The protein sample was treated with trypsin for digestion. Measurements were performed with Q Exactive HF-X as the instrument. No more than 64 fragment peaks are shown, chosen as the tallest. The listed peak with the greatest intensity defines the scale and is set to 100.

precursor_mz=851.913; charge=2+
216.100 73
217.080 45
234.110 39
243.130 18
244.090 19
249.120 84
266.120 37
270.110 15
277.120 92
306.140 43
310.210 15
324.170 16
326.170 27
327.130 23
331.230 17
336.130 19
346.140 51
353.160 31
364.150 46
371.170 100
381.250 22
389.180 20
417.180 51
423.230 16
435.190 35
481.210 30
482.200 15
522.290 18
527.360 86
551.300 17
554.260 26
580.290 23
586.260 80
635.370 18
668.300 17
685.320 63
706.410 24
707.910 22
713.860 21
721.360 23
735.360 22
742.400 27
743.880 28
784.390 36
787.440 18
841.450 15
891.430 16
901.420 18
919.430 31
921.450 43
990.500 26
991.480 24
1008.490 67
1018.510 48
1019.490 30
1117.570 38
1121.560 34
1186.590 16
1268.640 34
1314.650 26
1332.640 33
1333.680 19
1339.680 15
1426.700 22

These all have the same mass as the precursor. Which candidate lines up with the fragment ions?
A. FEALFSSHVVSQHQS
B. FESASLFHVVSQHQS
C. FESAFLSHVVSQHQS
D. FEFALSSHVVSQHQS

C, namely FESAFLSHVVSQHQS. Compare the matched b and y ions: 15 for A, 18 for B, 20 for C and 15 for D.

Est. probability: 0.99
Peak identities: 371.170 y3; 277.120 b2; 249.120 a2; 586.260 y5; 216.100 y2-H2O; 1008.490 y9; 685.320 y6; 346.140 b3-H2O; 417.180 b4-H2O; 1018.510 b9; 364.150 b3; 217.080 y2-NH3; 921.450 y8; 234.110 y2; 1117.570 b10; 784.390 y7; 435.190 b4; 1268.640 y11; 1121.560 y10; 1332.640 b12; 353.160 y3-H2O; 919.430 b8; 481.210 y4-H2O; 1314.650 b12-H2O; 990.500 a9; 1426.700 y13; 735.360 b13^2; 713.860 y13^2; 901.420 b8-H2O; 668.300 y6-NH3; 324.170 int. SHV; 1186.590 b11-H2O; 482.200 y4-NH3; 1339.680 y12